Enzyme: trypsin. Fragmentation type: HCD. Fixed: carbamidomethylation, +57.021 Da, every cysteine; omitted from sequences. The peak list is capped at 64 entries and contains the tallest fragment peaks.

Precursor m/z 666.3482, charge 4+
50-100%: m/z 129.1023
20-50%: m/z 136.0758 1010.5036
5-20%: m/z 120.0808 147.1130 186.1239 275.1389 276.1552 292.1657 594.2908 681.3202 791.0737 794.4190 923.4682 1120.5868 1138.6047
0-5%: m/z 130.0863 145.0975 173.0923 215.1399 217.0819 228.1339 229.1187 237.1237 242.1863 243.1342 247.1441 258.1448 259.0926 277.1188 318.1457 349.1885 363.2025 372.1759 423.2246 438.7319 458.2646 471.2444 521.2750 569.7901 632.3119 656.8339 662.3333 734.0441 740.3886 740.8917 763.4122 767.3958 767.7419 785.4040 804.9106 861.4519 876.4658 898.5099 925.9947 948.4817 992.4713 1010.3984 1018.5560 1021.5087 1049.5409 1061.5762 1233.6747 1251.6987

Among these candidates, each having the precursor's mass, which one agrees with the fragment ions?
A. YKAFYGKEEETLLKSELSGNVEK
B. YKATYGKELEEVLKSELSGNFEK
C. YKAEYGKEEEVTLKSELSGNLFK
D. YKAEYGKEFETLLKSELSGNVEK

Pick B, YKATYGKELEEVLKSELSGNFEK. Per candidate, the matched b and y ions number 6 for A, 15 for B, 5 for C and 6 for D.

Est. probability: 99%
Interpreted peaks:
ion	m/z
y1	147.1130
y2	276.1552
y3	423.2246
y5	594.2908
y6	681.3202
y10^2	569.7901
y13^2	740.3886
y14^2	804.9106
y15^2	861.4519
y20^3	767.3958
y21^3	791.0737
b2	292.1657
b3	363.2025
b8^2	471.2444
b20^2	1120.5868
y1-18	129.1023
y1-17	130.0863
y2-18	258.1448
y9-18	992.4713
b2-17	275.1389
b8-18	923.4682
int. AT-28	145.0975
int. AT	173.0923
int. GK	186.1239
int. EL-28	215.1399
int. SE	217.0819
int. EV	229.1187
int. LK	242.1863
int. EL	243.1342
int. EE	259.0926
int. FE	277.1188
int. YGK	349.1885
int. ELE	372.1759
int. LKSE	458.2646
Imm-F	120.0808
Imm-Y	136.0758
y13^2 13C	740.8917